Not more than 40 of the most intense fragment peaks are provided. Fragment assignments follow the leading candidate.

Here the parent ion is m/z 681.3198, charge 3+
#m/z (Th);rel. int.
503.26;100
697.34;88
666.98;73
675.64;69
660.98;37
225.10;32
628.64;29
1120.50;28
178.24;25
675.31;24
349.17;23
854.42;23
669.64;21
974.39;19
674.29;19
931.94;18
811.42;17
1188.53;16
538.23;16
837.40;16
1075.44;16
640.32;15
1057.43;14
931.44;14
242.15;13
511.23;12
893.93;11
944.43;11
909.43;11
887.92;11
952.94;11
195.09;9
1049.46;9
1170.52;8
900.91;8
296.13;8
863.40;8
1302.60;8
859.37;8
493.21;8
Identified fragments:
503.26  y5+
640.32  y6+
697.34  y7+
349.17  y7++
854.42  y8+
909.43  y17++
952.94  y18++
225.10  b2+
296.13  b3+
511.23  b5+
674.29  b6+
859.37  b8+
974.39  b9+
1075.44  b10+
538.23  b10++
1188.53  b11+
837.40  y8-NH3+
900.91  y17-NH3++
944.43  y18-NH3++
493.21  b5-H2O+
1057.43  b10-H2O+
1170.52  b11-H2O+
675.31  precursor-H2O+++
675.64  precursor-NH3+++
195.09  int. GH
First choice: HSASQYGQDTIR[Deamidated]GHPGSSR - 0.90
Mods: citrullination on R12; Molecular formula: C83H128N30O31; Mass error: +0.7 ppm; Explained intensity: 65%; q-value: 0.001; Source protein: Filaggrin (FLG, P20930); Location: 3100-3118; Stretches of unproven order: S4-Q5, G7-Q8, P15-R19

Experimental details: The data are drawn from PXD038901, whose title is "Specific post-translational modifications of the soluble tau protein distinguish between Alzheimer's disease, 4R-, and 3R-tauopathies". The sample analysed here came from Homo sapiens. Sample conditions: material: post mortem brain cortex. Cleavage enzyme: trypsin. Note that the data were acquired on Orbitrap Fusion Lumos with HCD fragmentation.